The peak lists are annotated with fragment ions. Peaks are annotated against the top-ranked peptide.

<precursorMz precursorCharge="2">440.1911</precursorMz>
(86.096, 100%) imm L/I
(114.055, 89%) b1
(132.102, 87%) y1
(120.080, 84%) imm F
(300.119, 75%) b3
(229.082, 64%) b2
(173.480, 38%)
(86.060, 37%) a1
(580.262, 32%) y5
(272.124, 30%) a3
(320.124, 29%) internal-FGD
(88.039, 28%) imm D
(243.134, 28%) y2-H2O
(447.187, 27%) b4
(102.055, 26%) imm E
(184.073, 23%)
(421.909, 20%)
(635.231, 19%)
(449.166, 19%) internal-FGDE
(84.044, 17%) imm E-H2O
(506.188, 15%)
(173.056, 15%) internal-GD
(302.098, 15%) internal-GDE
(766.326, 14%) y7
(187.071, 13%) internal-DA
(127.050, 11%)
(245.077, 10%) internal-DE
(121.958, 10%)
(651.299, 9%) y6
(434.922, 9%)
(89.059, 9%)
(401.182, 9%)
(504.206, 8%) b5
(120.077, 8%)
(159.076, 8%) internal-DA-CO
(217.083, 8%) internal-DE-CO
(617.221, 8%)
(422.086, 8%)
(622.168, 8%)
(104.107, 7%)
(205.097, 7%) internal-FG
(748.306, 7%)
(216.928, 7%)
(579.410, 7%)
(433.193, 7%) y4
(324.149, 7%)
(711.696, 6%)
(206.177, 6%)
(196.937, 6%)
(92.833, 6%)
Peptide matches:
1. (+42.01)-ADAFGDEL, probability 99%
Monoisotopic mass: 878.3658 Da
Error: +2.1 ppm
Cleavages seen: 6 of 7
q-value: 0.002
Protein match: Exosome RNA helicase MTR4 (MTREX, P42285)
Protein positions: 2-9
Protein's organism: Homo sapiens

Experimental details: The sample was obtained from Homo sapiens. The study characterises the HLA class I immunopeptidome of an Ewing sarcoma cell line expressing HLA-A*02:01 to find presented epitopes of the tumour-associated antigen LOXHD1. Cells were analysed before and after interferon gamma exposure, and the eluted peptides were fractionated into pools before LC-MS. Recorded for this sample: run type: fraction series; strain: SK-N-MC expressing HLA-A*02:01; material: cells; health: Ewing sarcoma; treatment: interferon gamma; dose: 100 IU/mL; time: 24 h; extract: HLA class I peptides (bb7.2 immunoprecipitation); fraction: 2. The peptides went into the measurement without being digested by a protease. Which instrument and fragmentation? Orbitrap Fusion and HCD.